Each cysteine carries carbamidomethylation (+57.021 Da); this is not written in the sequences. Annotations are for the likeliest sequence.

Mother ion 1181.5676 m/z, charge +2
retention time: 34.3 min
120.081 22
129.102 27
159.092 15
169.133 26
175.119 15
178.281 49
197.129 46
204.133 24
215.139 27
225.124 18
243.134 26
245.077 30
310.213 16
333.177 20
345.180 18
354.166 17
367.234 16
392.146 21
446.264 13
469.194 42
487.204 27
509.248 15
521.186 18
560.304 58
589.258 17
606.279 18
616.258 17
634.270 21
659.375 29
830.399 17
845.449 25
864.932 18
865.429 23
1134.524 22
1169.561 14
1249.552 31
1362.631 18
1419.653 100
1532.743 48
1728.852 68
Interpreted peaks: 204.13 -> y2, 333.18 -> y3, 446.26 -> y4, 560.30 -> y5, 659.38 -> y6, 845.45 -> y7, 1134.52 -> y9, 1249.55 -> y10, 1362.63 -> y11, 1419.65 -> y12, 1532.74 -> y13, 1728.85 -> y15, 864.93 -> y15²⁺, 243.13 -> b2, 487.20 -> b4, 634.27 -> b5, 830.40 -> b7, 129.10 -> y1-H2O, 225.12 -> b2-H2O, 354.17 -> b3-H2O, 469.19 -> b4-H2O, 616.26 -> b5-H2O, 215.14 -> a2, 606.28 -> a5, 169.13 -> int PV-CO, 197.13 -> int PV, 245.08 -> int ED, 310.21 -> int PVL, 367.23 -> int PVLG, 392.15 -> int EDF, 120.08 -> Imm-F, 159.09 -> Imm-W, 865.43 -> y15²⁺ 13C
Top candidate: ELEDFPVLGIDCEWVNLEGK (99%)
Modified residues: only the fixed ones | Theoretical neutral mass: 2361.1199 Da | Source protein: Exonuclease 3'-5' domain-containing protein 2 (Exd2, Q8VEG4) | Protein positions: 127-146 | Species: Mus musculus | Residues whose order the peaks leave open: E1-L2, E3-D4, P6-V7, C12-E13, G19-K20

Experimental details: Organism: Mus musculus. Protein digestion was performed with trypsin. For these measurements the instrument was LTQ Orbitrap Elite and fragmentation was done by HCD.